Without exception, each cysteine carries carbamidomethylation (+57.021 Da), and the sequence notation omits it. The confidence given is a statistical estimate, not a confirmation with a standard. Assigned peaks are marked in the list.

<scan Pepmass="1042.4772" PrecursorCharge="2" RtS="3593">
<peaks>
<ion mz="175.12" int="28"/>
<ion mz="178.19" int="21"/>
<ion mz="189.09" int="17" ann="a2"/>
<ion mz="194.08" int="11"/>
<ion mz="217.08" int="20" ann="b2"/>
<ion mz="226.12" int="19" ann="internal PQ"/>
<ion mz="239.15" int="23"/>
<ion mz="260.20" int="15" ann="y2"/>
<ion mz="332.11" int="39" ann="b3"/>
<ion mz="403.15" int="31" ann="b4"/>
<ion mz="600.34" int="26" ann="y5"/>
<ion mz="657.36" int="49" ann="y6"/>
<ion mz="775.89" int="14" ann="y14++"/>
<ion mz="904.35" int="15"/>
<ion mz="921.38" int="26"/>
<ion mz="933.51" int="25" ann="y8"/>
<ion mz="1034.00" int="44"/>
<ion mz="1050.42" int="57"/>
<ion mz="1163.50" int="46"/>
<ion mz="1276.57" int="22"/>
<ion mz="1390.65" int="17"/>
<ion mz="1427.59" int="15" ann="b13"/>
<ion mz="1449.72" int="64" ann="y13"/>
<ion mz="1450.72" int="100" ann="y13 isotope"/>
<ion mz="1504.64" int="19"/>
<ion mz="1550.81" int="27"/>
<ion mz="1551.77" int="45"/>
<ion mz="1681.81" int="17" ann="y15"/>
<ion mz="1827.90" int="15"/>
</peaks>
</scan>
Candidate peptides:
#1 SEDAMTGDTDKYLGPQDLK	almost certain, 99%
Monoisotopic mass: 2082.9416 Da
Error: -0.8 ppm
Share of listed intensity explained: 52%
Bonds covered: 9 of 18
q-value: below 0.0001
Measured neutral mass: 2082.940 Da

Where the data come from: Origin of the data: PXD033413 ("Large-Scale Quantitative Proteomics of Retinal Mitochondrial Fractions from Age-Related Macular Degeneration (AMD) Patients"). This sample is of Homo sapiens origin. Sample conditions: material: retinal pigment epithelium, organelle-enriched fraction; clinical group: no AMD (Minnesota Grading System stage 1). enzyme=trypsin. Which instrument? Orbitrap Fusion Lumos.